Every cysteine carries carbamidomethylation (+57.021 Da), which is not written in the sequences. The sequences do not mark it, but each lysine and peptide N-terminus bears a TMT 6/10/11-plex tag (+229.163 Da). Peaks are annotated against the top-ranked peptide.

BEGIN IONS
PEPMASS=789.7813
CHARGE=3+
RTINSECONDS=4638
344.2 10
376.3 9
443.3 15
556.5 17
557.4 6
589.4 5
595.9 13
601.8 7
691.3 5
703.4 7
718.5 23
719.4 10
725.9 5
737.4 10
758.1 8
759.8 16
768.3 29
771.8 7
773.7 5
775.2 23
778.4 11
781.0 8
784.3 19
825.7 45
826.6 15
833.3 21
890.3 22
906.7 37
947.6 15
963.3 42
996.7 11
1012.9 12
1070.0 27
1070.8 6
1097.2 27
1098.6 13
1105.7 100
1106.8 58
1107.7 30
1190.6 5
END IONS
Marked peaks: {"376.3": "y1", "589.4": "y3", "718.5": "y4", "1190.6": "y6", "595.9": "y6^2+", "725.9": "y8^2+", "906.7": "y11^2+", "963.3": "y12^2+", "1012.9": "y13^2+", "344.2": "b1", "443.3": "b2", "556.5": "b3", "703.4": "b4", "768.3": "b9^2+", "825.7": "b10^2+", "890.3": "b11^2+", "996.7": "b13^2+", "773.7": "y9-H2O^2+", "833.3": "y10^2+ or y5", "557.4": "b3 13C", "719.4": "y4 13C"}
Plausible peptides:
  NVIFTNCVKDENVK (prob. 0.99)
Formula: C96[13C]12H178N23[15N]3O30S
Theoretical neutral mass: 2366.3237 Da
Error: -0.7 ppm
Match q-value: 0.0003
Residues whose order the peaks leave open: T5-N6, C7-V8, N12-V13

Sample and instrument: The sample under study is from Homo sapiens. Experimental condition: fraction: 18. Digestion of the proteins employed trypsin. Acquisition details: instrument Orbitrap Fusion Lumos, fragmentation CID. Fragment masses are of low resolution, good to about 0.5 m/z.